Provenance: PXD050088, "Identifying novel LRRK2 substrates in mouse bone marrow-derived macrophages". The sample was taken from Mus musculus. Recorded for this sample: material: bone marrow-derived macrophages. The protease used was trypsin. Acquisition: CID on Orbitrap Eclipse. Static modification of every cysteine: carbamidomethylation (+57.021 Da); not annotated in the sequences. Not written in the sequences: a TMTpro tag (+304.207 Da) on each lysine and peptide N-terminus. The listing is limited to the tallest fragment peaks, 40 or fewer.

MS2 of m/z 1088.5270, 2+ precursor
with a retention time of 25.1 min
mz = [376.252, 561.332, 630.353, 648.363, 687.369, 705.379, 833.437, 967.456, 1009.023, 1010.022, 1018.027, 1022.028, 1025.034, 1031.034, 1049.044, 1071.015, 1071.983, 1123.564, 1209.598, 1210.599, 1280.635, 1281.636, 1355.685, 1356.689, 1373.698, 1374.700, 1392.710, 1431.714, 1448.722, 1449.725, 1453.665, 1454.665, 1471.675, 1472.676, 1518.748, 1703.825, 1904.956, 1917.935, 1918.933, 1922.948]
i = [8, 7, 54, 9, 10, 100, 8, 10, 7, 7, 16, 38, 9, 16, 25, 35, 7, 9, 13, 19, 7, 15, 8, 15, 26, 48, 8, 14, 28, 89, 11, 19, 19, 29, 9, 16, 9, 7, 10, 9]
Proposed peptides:
#1 AGGAS[Phospho]PAASSTTQPPAQHR: probable
Modifications: phosphorylation on S5 | Calculated mass: 2175.0394 Da | Matched intensity: 45% | Bonds covered: 7 of 18 | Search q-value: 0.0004 | Measured neutral mass: 2175.039 Da | Residues the ladder does not order: G2-A4, P6-A7, S9-T12, P14-R19
Marked peaks:
  376.252 b1
  561.332 b4
  630.353 b5-H3PO4
  705.379 y6
  833.437 y7
  967.456 b8
  1209.598 y11
  1210.599 y11 13C
  1280.635 y12
  1373.698 b13-H3PO4
  1448.722 y14
  1453.665 b13-H2O
  1454.665 b13-H2O 13C
  1471.675 b13
  1472.676 b13 13C